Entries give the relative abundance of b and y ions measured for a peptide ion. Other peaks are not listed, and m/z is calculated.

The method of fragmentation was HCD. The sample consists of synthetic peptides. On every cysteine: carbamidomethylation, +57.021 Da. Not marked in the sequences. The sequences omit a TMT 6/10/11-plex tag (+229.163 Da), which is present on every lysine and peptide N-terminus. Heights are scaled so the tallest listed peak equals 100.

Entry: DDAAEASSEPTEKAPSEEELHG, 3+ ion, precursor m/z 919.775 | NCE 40
	mass=213.098 abundance=100 id=y(2)
	mass=326.182 abundance=8 id=y(3)
	mass=345.197 abundance=16 id=b(1)
	mass=455.225 abundance=2 id=y(4)
	mass=460.224 abundance=47 id=b(2)
	mass=531.261 abundance=23 id=b(3)
	mass=584.267 abundance=1 id=y(5)
	mass=602.298 abundance=27 id=b(4)
	mass=731.341 abundance=33 id=b(5)
	mass=802.378 abundance=14 id=b(6)
	mass=889.410 abundance=7 id=b(7)
	mass=895.446 abundance=7 id=b(13)^2+
	mass=897.395 abundance=2 id=y(8)
	mass=930.965 abundance=5 id=b(14)^2+
	mass=976.442 abundance=4 id=b(8)
	mass=1105.485 abundance=9 id=b(9)
	mass=1152.050 abundance=2 id=b(18)^2+
	mass=1216.571 abundance=2 id=b(19)^2+
	mass=1432.628 abundance=1 id=b(12)

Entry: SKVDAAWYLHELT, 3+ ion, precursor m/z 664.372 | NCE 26
	mass=362.192 abundance=6 id=y(3)
	mass=444.781 abundance=53 id=b(4)^2+
	mass=499.251 abundance=24 id=y(4)
	mass=515.818 abundance=12 id=b(6)^2+
	mass=608.858 abundance=29 id=b(7)^2+
	mass=690.390 abundance=71 id=b(8)^2+
	mass=746.932 abundance=100 id=b(9)^2+
	mass=815.461 abundance=18 id=b(10)^2+

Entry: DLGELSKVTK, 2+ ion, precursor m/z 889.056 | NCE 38
	mass=345.197 abundance=100 id=b(1)
	mass=376.276 abundance=56 id=y(1)
	mass=458.281 abundance=33 id=b(2)
	mass=477.323 abundance=61 id=y(2)
	mass=510.845 abundance=7 id=y(5)^2+
	mass=515.303 abundance=22 id=b(3)
	mass=567.387 abundance=22 id=y(6)^2+
	mass=576.392 abundance=33 id=y(3)
	mass=601.363 abundance=19 id=b(7)^2+
	mass=631.908 abundance=4 id=y(7)^2+
	mass=644.345 abundance=66 id=b(4)
	mass=650.897 abundance=18 id=b(8)^2+
	mass=660.419 abundance=15 id=y(8)^2+
	mass=701.421 abundance=13 id=b(9)^2+
	mass=716.961 abundance=97 id=y(9)^2+
	mass=757.429 abundance=29 id=b(5)
	mass=844.461 abundance=15 id=b(6)
	mass=933.650 abundance=18 id=y(4)
	mass=1020.682 abundance=32 id=y(5)
	mass=1133.766 abundance=23 id=y(6)
	mass=1201.719 abundance=27 id=b(7)
	mass=1262.808 abundance=8 id=y(7)
	mass=1300.788 abundance=20 id=b(8)
	mass=1319.830 abundance=23 id=y(8)
	mass=1401.835 abundance=8 id=b(9)
	mass=1432.914 abundance=20 id=y(9)

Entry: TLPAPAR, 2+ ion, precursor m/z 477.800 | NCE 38
	mass=175.119 abundance=100 id=y(1)
	mass=246.156 abundance=3 id=y(2)
	mass=331.218 abundance=58 id=b(1)
	mass=343.209 abundance=12 id=y(3)
	mass=414.246 abundance=5 id=y(4)
	mass=444.302 abundance=81 id=b(2)
	mass=511.299 abundance=58 id=y(5)
	mass=541.355 abundance=7 id=b(3)
	mass=612.392 abundance=93 id=b(4)
	mass=624.383 abundance=20 id=y(6)
	mass=709.445 abundance=2 id=b(5)
	mass=780.482 abundance=15 id=b(6)

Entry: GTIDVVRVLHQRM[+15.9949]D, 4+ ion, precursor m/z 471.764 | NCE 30
	mass=287.192 abundance=5 id=b(1)
	mass=351.653 abundance=7 id=y(5)^2+
	mass=388.239 abundance=88 id=b(2)
	mass=423.568 abundance=67 id=y(10)^3+
	mass=437.181 abundance=10 id=y(3)
	mass=461.910 abundance=10 id=y(11)^3+
	mass=483.291 abundance=5 id=b(11)^3+
	mass=485.798 abundance=17 id=b(7)^2+
	mass=501.323 abundance=29 id=b(3)
	mass=535.332 abundance=31 id=b(8)^2+
	mass=565.240 abundance=38 id=y(4)
	mass=584.336 abundance=2 id=b(13)^3+
	mass=585.314 abundance=26 id=y(9)^2+
	mass=591.874 abundance=100 id=b(9)^2+
	mass=616.350 abundance=83 id=b(4)
	mass=634.848 abundance=24 id=y(10)^2+
	mass=692.362 abundance=36 id=y(11)^2+
	mass=702.299 abundance=7 id=y(5)
	mass=715.419 abundance=7 id=b(5)

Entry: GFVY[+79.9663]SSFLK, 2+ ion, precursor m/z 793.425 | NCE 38
	mass=287.192 abundance=52 id=b(1)
	mass=376.276 abundance=100 id=y(1)
	mass=434.260 abundance=67 id=b(2)
	mass=489.360 abundance=36 id=y(2)
	mass=533.328 abundance=43 id=b(3)
	mass=636.428 abundance=18 id=y(3)
	mass=723.460 abundance=16 id=y(4)
	mass=776.358 abundance=18 id=b(4)
	mass=810.492 abundance=19 id=y(5)
	mass=863.390 abundance=8 id=b(5)
	mass=950.422 abundance=8 id=b(6)
	mass=1053.522 abundance=11 id=y(6)
	mass=1097.491 abundance=9 id=b(7)
	mass=1152.590 abundance=8 id=y(7)
	mass=1210.575 abundance=11 id=b(8)
	mass=1299.659 abundance=5 id=y(8)

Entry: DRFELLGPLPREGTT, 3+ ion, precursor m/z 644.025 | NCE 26
	mass=120.066 abundance=7 id=y(1)
	mass=221.113 abundance=3 id=y(2)
	mass=251.153 abundance=13 id=b(2)^2+
	mass=324.687 abundance=5 id=b(3)^2+
	mass=330.669 abundance=6 id=y(6)^2+
	mass=345.197 abundance=12 id=b(1)
	mass=389.208 abundance=94 id=b(4)^2+
	mass=435.738 abundance=34 id=y(8)^2+
	mass=445.750 abundance=38 id=b(5)^2+
	mass=464.248 abundance=18 id=y(9)^2+
	mass=502.292 abundance=100 id=b(6)^2+
	mass=520.790 abundance=7 id=y(10)^2+
	mass=530.803 abundance=99 id=b(7)^2+
	mass=577.332 abundance=3 id=y(11)^2+
	mass=579.329 abundance=13 id=b(8)^2+
	mass=635.871 abundance=65 id=b(9)^2+
	mass=660.331 abundance=50 id=y(6)
	mass=773.415 abundance=5 id=y(7)
	mass=793.438 abundance=6 id=y(14)^2+
	mass=870.468 abundance=24 id=y(8)
	mass=890.493 abundance=3 id=b(5)
	mass=927.489 abundance=36 id=y(9)
	mass=1003.577 abundance=6 id=b(6)
	mass=1040.573 abundance=9 id=y(10)
	mass=1060.599 abundance=6 id=b(7)
	mass=1153.658 abundance=9 id=y(11)

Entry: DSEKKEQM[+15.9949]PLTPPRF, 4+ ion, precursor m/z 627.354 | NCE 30
	mass=166.086 abundance=22 id=y(1)
	mass=258.650 abundance=7 id=y(4)^2+
	mass=322.187 abundance=5 id=y(2)
	mass=345.197 abundance=80 id=b(1)
	mass=414.242 abundance=12 id=y(7)^2+
	mass=425.934 abundance=10 id=b(5)^3+
	mass=459.768 abundance=3 id=b(4)^2+
	mass=468.948 abundance=57 id=b(6)^3+
	mass=511.634 abundance=75 id=b(7)^3+
	mass=516.293 abundance=47 id=y(4)
	mass=560.646 abundance=100 id=b(8)^3+
	mass=617.341 abundance=53 id=y(5)
	mass=630.692 abundance=55 id=b(10)^3+
	mass=664.374 abundance=62 id=b(11)^3+
	mass=702.919 abundance=8 id=b(6)^2+
	mass=721.406 abundance=37 id=y(14)^3+
	mass=730.425 abundance=17 id=y(6)
	mass=766.948 abundance=12 id=b(7)^2+
	mass=827.477 abundance=52 id=y(7)

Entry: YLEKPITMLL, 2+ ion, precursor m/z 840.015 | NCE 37
	mass=245.186 abundance=7 id=y(2)
	mass=393.234 abundance=24 id=b(1)
	mass=506.318 abundance=14 id=b(2)
	mass=545.339 abundance=10 id=b(5)^2+
	mass=601.881 abundance=43 id=b(6)^2+
	mass=635.360 abundance=24 id=b(3)
	mass=643.901 abundance=9 id=y(9)^2+
	mass=652.405 abundance=100 id=b(7)^2+
	mass=687.411 abundance=5 id=y(6)
	mass=717.925 abundance=83 id=b(8)^2+
	mass=774.467 abundance=38 id=b(9)^2+
	mass=992.618 abundance=11 id=b(4)
	mass=1044.669 abundance=9 id=y(7)
	mass=1089.671 abundance=2 id=b(5)
	mass=1173.711 abundance=6 id=y(8)
	mass=1202.755 abundance=4 id=b(6)
	mass=1286.796 abundance=6 id=y(9)
	mass=1303.803 abundance=2 id=b(7)
	mass=1434.843 abundance=1 id=b(8)

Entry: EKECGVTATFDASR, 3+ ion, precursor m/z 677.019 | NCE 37
	mass=175.119 abundance=38 id=y(1)
	mass=262.151 abundance=5 id=y(2)
	mass=298.145 abundance=3 id=y(5)^2+
	mass=333.188 abundance=100 id=y(3)
	mass=358.739 abundance=6 id=b(2)^2+
	mass=359.213 abundance=13 id=b(1)
	mass=423.260 abundance=17 id=b(3)^2+
	mass=448.215 abundance=8 id=y(4)
	mass=503.276 abundance=16 id=b(4)^2+
	mass=531.786 abundance=46 id=b(5)^2+
	mass=581.321 abundance=40 id=b(6)^2+
	mass=595.283 abundance=9 id=y(5)
	mass=631.844 abundance=42 id=b(7)^2+
	mass=667.363 abundance=36 id=b(8)^2+
	mass=696.331 abundance=15 id=y(6)
	mass=716.471 abundance=2 id=b(2)
	mass=717.887 abundance=25 id=b(9)^2+
	mass=767.368 abundance=16 id=y(7)
	mass=791.421 abundance=3 id=b(10)^2+
	mass=835.922 abundance=13 id=y(13)^2+
	mass=845.513 abundance=2 id=b(3)
	mass=848.934 abundance=57 id=b(11)^2+
	mass=868.416 abundance=30 id=y(8)
	mass=884.453 abundance=5 id=b(12)^2+
	mass=927.969 abundance=16 id=b(13)^2+
	mass=967.484 abundance=6 id=y(9)
	mass=1024.506 abundance=12 id=y(10)
	mass=1062.565 abundance=6 id=b(5)
	mass=1161.634 abundance=4 id=b(6)
	mass=1184.536 abundance=13 id=y(11)
	mass=1313.579 abundance=6 id=y(12)
	mass=1333.719 abundance=2 id=b(8)

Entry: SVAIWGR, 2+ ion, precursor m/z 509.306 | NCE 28
	mass=175.119 abundance=68 id=y(1)
	mass=232.140 abundance=8 id=y(2)
	mass=317.202 abundance=30 id=b(1)
	mass=416.271 abundance=20 id=b(2)
	mass=418.220 abundance=11 id=y(3)
	mass=487.308 abundance=57 id=b(3)
	mass=600.392 abundance=100 id=b(4)
	mass=602.341 abundance=18 id=y(5)
	mass=701.409 abundance=16 id=y(6)
	mass=786.471 abundance=23 id=b(5)
	mass=843.493 abundance=23 id=b(6)

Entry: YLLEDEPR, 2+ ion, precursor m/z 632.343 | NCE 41
	mass=175.119 abundance=34 id=y(1)
	mass=272.172 abundance=100 id=y(2)
	mass=393.234 abundance=32 id=b(1)
	mass=401.214 abundance=15 id=y(3)
	mass=506.318 abundance=27 id=b(2)
	mass=516.241 abundance=6 id=y(4)
	mass=619.402 abundance=14 id=b(3)
	mass=645.284 abundance=2 id=y(5)
	mass=748.444 abundance=9 id=b(4)
	mass=758.368 abundance=4 id=y(6)
	mass=863.471 abundance=30 id=b(5)
	mass=871.452 abundance=5 id=y(7)
	mass=992.514 abundance=4 id=b(6)